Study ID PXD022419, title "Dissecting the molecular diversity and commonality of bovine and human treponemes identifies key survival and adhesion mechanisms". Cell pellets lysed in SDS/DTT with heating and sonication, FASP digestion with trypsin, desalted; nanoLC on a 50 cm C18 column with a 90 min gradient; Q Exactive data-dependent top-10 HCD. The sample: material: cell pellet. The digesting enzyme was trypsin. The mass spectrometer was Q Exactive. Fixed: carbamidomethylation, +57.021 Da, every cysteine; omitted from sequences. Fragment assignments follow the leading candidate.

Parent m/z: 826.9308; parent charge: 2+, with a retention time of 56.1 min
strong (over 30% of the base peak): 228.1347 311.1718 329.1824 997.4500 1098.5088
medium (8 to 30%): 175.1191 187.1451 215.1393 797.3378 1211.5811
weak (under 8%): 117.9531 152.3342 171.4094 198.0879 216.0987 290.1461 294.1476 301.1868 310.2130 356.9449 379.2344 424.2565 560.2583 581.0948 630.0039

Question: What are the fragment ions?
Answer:
- 175.1191: y1
- 290.1461: y2
- 797.3378: y6
- 997.4500: y8
- 1098.5088: y9
- 1211.5811: y10
- 228.1347: b2
- 329.1824: b3
- 311.1718: b3-H2O
- 424.2565: b4-H2O
- 301.1868: a3
- 187.1451: int TL-CO
- 198.0879: int NT-H2O
- 215.1393: int TL
- 216.0987: int NT

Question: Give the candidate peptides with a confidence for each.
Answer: LNTLLTSINYTEDR (secure, 99%)

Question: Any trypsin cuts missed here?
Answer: No missed cleavages.